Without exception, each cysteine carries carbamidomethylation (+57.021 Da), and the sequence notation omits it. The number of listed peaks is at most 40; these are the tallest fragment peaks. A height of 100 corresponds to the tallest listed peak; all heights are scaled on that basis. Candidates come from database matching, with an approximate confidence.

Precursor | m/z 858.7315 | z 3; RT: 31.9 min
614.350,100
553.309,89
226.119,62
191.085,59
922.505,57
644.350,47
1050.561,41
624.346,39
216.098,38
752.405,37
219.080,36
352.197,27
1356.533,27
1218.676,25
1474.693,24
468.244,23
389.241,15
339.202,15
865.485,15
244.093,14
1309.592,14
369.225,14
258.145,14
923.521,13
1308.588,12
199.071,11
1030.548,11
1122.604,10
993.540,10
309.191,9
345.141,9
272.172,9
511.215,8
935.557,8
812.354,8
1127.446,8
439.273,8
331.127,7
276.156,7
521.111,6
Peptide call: GTSQNEEAHDTDAPAGAGLQAPSPPR
Est. probability: 90%
Molecular formula: C105H164N34O42
Calculated mass: 2573.1742 Da
Precursor error: -0.6 ppm
Explained intensity: 46%
Bond coverage: 10 of 25
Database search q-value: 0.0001
Protein: E3 ubiquitin-protein ligase (LMXM_09_0740, E9AMS5)
Position in protein: 830-855
Organism: Leishmania mexicana
Neutral mass: 2573.173 Da
Stretches of unproven order: G1-A13, P14-A15, P22-S23, P25-R26
Fragment matches:
614.350,100 <n/a>
553.309,89 <y5>
226.119,62 <internal-PAG>
191.085,59 <n/a>
922.505,57 <y9>
644.350,47 <n/a>
1050.561,41 <y11>
624.346,39 <y6>
216.098,38 <n/a>
752.405,37 <y7>
219.080,36 <n/a>
352.197,27 <y3-NH3>
1356.533,27 <b13>
1218.676,25 <y13>
1474.693,24 <n/a>
468.244,23 <n/a>
389.241,15 <n/a>
339.202,15 <n/a>
865.485,15 <y8>
244.093,14 <n/a>
1309.592,14 <n/a>
369.225,14 <y3>
258.145,14 <n/a>
923.521,13 <n/a>
1308.588,12 <n/a>
199.071,11 <n/a>
1030.548,11 <n/a>
1122.604,10 <n/a>
993.540,10 <y10>
309.191,9 <n/a>
345.141,9 <n/a>
272.172,9 <y2>
511.215,8 <n/a>
935.557,8 <n/a>
812.354,8 <n/a>
1127.446,8 <n/a>
439.273,8 <n/a>
331.127,7 <n/a>
276.156,7 <n/a>
521.111,6 <n/a>

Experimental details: The sample material stems from Leishmania mexicana MHOM/GT/2001/U1103. Enzyme: trypsin. Spectra were recorded on Q Exactive using HCD fragmentation.